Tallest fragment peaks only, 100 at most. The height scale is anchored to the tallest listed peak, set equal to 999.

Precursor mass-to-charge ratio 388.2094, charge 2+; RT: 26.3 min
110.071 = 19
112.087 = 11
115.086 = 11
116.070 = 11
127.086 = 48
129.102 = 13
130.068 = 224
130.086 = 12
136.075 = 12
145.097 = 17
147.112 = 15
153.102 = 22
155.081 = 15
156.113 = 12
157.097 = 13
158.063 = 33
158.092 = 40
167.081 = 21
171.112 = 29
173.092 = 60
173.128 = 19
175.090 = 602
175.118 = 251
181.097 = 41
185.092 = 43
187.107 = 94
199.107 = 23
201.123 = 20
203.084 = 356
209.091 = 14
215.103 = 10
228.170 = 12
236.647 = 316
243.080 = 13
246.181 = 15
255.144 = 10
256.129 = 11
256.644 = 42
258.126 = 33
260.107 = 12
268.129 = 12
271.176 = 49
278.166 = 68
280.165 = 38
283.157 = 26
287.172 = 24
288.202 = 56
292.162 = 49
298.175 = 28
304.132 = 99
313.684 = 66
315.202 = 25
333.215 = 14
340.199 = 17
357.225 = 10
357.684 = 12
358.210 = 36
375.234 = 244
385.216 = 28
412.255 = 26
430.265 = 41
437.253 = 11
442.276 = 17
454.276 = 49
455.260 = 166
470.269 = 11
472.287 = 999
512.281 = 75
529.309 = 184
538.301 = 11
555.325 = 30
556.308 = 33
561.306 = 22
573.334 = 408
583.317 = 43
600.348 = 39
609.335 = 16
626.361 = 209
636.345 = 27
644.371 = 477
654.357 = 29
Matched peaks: 175.12 is y1+ +R, 288.20 is y2+ +L, 375.23 is y3+ +S, 472.29 is y4+ +P, 236.65 is y4++, 573.33 is y5+ +T, 287.17 is y5++, 644.37 is y6+ +A, 203.08 is b2+ +MA, 304.13 is b3+ +T, 158.09 is y1-NH3+, 271.18 is y2-NH3+, 357.23 is y3-H2O+, 358.21 is y3-NH3+, 454.28 is y4-H2O+, 455.26 is y4-NH3+, 555.33 is y5-H2O+, 556.31 is y5-NH3+, 278.17 is y5-H2O++, 626.36 is y6-H2O+, 313.68 is y6-H2O++, 175.09 is a2+, 145.10 is AT-CO internal, 155.08 is AT-H2O internal, 157.10 is PS-CO internal, 167.08 is PS-H2O internal, 171.11 is TP-CO internal, 173.09 is AT internal, 173.13 is SL-CO internal, 181.10 is TP-H2O internal, 185.09 is PS internal, 199.11 is TP internal, 201.12 is SL internal, 280.17 is PSL-H2O internal, 298.18 is PSL internal, 112.09 is imm(R-NH3)
Shortlist:
- MATPSLR: 0.99
Chemical formula: C32H58N10O10S | Theoretical neutral mass: 774.4058 Da | Precursor error: -2.0 ppm | Stretches of unproven order: none

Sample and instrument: Fragmentation method: HCD. Sample: chemically synthesised peptides.